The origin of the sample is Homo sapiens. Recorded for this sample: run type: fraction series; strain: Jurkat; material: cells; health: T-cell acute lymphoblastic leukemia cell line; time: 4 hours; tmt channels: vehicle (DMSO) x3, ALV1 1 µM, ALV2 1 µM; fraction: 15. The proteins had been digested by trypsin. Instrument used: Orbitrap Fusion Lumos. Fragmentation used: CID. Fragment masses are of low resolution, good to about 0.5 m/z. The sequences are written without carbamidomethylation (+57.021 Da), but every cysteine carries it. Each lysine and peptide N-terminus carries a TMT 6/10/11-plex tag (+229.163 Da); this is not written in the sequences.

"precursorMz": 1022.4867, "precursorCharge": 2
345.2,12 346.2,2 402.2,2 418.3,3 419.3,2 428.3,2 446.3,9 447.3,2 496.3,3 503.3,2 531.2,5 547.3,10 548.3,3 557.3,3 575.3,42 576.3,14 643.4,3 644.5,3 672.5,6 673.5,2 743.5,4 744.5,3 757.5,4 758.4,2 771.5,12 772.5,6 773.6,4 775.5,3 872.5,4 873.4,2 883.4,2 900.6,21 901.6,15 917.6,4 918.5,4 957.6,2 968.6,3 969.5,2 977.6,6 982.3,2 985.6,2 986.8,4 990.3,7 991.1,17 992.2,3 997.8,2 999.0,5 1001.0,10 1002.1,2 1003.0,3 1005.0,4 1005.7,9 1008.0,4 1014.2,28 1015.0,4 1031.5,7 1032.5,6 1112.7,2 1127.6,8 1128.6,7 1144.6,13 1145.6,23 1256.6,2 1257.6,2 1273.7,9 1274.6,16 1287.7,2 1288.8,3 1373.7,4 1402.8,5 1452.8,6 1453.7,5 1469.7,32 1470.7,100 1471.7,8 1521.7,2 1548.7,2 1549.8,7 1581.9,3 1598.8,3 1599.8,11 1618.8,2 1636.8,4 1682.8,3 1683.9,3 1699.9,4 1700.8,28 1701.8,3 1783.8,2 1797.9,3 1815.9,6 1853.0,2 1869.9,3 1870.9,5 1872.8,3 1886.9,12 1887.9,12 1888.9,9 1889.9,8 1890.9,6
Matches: {"DTEPVELNCNFSFSR": "99%"}
Mods: only the fixed ones; Calculated mass: 2042.9570 Da; Bond coverage: 12 of 14; Protein match: Zinc finger and BTB domain-containing protein 25 (ZBTB25, P24278)
Peak labels:
ion	m/z
b1	345.2
a2	418.3
b2-H2O	428.3
b2	446.3
b2 M+1	447.3
y4	496.3
a3	547.3
b3-H2O	557.3
b3	575.3
b3 M+1	576.3
y5	643.4
b4	672.5
b4 M+1	673.5
a5	743.5
y6	757.5
y6 M+1	758.4
b5	771.5
b5 M+1	772.5
a6	872.5
b6	900.6
b6 M+1	901.6
y7	917.6
y8	1031.5
b8	1127.6
y9	1144.6
y10-NH3	1256.6
y10-NH3 M+1	1257.6
y10	1273.7
b9	1287.7
a10	1373.7
y12-NH3	1452.8
y12-NH3 M+1	1453.7
y12	1469.7
b11	1548.7
y13	1598.8
b12-NH3	1618.8
y14-NH3	1682.8
y14-NH3 M+1	1683.9
y14	1699.9
b14	1869.9